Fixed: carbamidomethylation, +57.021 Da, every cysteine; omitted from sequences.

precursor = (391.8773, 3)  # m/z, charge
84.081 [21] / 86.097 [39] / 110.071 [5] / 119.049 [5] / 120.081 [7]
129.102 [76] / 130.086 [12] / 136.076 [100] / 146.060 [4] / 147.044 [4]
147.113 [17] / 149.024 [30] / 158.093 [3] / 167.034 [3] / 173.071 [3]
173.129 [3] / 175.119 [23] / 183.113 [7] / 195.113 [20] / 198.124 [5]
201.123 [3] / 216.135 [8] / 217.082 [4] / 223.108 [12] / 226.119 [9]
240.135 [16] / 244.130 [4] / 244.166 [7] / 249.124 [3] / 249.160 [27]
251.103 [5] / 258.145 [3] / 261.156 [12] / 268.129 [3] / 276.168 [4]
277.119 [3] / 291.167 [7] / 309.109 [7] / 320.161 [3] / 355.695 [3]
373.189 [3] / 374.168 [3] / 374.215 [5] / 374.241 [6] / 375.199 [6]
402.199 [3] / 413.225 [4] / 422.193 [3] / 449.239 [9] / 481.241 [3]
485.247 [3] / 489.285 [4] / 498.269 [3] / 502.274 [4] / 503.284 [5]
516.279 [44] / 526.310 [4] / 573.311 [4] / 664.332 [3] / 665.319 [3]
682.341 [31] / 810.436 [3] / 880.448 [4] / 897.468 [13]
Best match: no confident match
Neutral mass: 1172.610 Da

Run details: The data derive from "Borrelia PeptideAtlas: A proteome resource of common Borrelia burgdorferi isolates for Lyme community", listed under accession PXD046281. Sample: Borreliella burgdorferi. Sample conditions: run type: fraction series; strain: B31-5A4; extract: total proteome, high pH reversed-phase fractionation; fraction: fraction 4.